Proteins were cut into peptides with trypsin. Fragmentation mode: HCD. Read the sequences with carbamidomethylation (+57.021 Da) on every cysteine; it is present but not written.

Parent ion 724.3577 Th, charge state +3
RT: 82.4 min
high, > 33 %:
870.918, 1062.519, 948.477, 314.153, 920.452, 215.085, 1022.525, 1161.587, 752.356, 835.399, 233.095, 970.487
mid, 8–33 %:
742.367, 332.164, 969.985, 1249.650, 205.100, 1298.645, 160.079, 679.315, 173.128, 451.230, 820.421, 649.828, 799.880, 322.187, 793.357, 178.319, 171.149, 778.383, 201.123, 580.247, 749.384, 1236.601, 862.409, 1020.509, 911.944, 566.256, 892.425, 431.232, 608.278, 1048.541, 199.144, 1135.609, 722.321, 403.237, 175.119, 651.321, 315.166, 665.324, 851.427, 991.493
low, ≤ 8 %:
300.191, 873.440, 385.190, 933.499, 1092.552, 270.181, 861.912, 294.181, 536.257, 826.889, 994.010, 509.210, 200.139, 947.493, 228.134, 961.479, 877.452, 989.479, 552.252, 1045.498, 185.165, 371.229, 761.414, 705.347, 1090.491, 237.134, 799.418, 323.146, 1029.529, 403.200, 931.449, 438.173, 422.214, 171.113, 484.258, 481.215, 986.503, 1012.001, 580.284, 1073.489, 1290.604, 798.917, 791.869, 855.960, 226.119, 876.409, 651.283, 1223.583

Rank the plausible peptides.
MTVVAADGQHVNPVSVDEFR
Assignment confidence: 99%

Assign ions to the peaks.
m/z 870.918: y16++
m/z 1062.519: y9
m/z 948.477: y8
m/z 314.153: b3-H2O
m/z 920.452: y17++
m/z 215.085: b2-H2O
m/z 1161.587: y10
m/z 752.356: y6
m/z 835.399: y15++
m/z 233.095: b2
m/z 970.487: y18++ isotope
m/z 742.367: y13++
m/z 332.164: b3
m/z 969.985: y18++
m/z 205.100: a2
m/z 1298.645: y11
m/z 173.128: int(TV-CO)
m/z 451.230: y3
m/z 649.828: y11++
m/z 799.880: y14++
m/z 322.187: y2
m/z 171.149: int(VV-CO)
m/z 201.123: int(TV)
m/z 862.409: y16-NH3++
m/z 1020.509: y19++
m/z 911.944: y17-NH3++
m/z 566.256: y4
m/z 431.232: b4
m/z 199.144: int(VV)
m/z 403.237: a4
m/z 175.119: y1
m/z 665.324: y5
m/z 851.427: y7
m/z 300.191: int(TVV)
m/z 270.181: int(VVA)
m/z 861.912: y16-H2O++
m/z 826.889: y15-NH3++
m/z 961.479: y18-NH3++
m/z 1045.498: y9-NH3
m/z 371.229: int(TVVA)
m/z 705.347: y12-NH3++
m/z 237.134: int(HV)
m/z 323.146: int(GQH)
m/z 931.449: y8-NH3
m/z 438.173: int(DGQH)
m/z 422.214: int(GQHV)
m/z 171.113: int(VA)
m/z 484.258: b5-H2O
m/z 1012.001: y19-NH3++
m/z 226.119: y3++
m/z 1223.583: b12